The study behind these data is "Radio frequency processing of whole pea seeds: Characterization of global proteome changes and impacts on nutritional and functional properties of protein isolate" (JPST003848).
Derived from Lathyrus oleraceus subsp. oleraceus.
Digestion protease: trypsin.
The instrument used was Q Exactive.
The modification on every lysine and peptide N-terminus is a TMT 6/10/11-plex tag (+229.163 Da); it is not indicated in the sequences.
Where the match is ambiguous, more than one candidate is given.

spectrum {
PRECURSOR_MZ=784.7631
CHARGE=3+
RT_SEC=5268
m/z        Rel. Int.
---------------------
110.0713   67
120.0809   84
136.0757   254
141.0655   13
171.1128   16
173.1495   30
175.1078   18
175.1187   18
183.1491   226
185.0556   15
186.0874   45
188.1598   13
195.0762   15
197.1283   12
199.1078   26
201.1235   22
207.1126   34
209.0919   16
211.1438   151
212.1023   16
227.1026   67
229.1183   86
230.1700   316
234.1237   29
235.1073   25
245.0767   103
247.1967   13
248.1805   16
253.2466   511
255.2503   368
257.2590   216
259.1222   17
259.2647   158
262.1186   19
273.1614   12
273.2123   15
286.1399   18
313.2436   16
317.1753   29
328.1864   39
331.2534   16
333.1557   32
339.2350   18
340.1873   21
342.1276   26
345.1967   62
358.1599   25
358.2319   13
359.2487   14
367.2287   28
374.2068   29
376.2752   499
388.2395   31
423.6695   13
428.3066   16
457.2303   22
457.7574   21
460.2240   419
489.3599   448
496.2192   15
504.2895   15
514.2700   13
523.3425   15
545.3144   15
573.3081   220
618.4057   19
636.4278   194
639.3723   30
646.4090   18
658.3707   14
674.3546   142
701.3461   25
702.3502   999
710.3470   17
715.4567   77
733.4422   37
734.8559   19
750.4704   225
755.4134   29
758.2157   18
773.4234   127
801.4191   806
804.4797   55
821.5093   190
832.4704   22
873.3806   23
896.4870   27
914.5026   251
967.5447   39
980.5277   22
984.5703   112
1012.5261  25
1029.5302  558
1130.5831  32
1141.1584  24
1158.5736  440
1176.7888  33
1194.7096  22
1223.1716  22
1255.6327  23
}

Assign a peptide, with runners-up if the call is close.
DDIEVLDEPLYANFLK
ID confidence: secure, 99%

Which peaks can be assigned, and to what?
b4 702.3502
b5 801.4191
b7 1029.5302
y1 376.2752
y2 489.3599
b8 1158.5736
b2 460.2240
whole tag 230.1700
imm(Y) 136.0757
b6 914.5026
internal PL-CO 183.1491
y4 750.4704
b3 573.3081
y3 636.4278
y5 821.5093
internal PL 211.1438
a4 674.3546
a5 773.4234
y6 984.5703
internal DE 245.0767
internal DI 229.1183
imm(F) 120.0809
internal EP 227.1026
b1 345.1967
y5-NH3 804.4797
internal AN 186.0874
internal VLD 328.1864
y6-NH3 967.5447
y4-NH3 733.4422
internal YA-CO 207.1126
a8 1130.5831
internal ANF 333.1557
internal NF-CO 234.1237
internal PLY 374.2068
y4-NH3 2+ 367.2287
b6-H2O 896.4870
internal EP-CO 199.1078
internal DEP 342.1276
internal DIE 358.1599
internal YA 235.1073
b9 1255.6327
internal DI-CO 201.1235
internal DIEV 457.2303
y8 1194.7096
internal EPL 340.1873
internal NF 262.1186
internal EP-H2O 209.0919
a3 545.3144
internal YANF 496.2192
y1-NH3 359.2487

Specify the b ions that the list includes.
b1, b2, b3, b4, b5, b6, b7, b8 and b9.

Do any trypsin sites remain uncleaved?
None present.

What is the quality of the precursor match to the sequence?
The m/z should be 784.7628 in theory, so the error is +0.4 ppm.